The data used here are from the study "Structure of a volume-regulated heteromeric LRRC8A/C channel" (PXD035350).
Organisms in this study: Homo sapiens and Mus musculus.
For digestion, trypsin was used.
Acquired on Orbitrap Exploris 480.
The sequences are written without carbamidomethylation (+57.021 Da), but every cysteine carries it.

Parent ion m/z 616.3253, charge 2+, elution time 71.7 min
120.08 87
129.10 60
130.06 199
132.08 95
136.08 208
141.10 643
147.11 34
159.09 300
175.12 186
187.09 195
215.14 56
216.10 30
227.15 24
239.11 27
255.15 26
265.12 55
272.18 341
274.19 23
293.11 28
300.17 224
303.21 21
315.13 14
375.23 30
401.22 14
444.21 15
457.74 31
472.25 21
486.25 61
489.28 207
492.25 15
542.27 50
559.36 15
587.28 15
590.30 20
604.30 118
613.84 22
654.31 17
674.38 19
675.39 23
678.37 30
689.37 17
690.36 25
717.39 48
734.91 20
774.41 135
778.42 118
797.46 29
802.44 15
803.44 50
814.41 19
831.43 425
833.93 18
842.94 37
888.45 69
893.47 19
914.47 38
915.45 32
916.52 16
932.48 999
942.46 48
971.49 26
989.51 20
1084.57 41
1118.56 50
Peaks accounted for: 175.12 [y1+]; 274.19 [y2+]; 375.23 [y3+]; 489.28 [y4+]; 604.30 [y5+]; 717.39 [y6+]; 774.41 [y7+]; 831.43 [y8+]; 932.48 [y9+]; 1118.56 [y10+]; 300.17 [b2+]; 401.22 [b3+]; 472.25 [y4-NH3+]; 587.28 [y5-NH3+]; 814.41 [y8-NH3+]; 914.47 [y9-H2O+]; 915.45 [y9-NH3+]; 457.74 [y9-H2O++]; 272.18 [a2+]; 216.10 [internal NT]; 444.21 [internal LDNT]; 159.09 [imm W]
Likeliest peptide: LWTGGLDNTVR
Confidence: firm, 99%
Not ruled out: nothing close
Modifications: none
Share of listed intensity explained: 56%
Backbone bonds with an ion: 10 of 10
Precursor neutral mass: 1230.636 Da
Residues whose order the peaks leave open: none
Probable co-eluting peptide: ENALQDSILAR (2+), giving 315.13 [b3+]; 559.36 [y5+]; 674.38 [y6+]; 802.44 [y7+]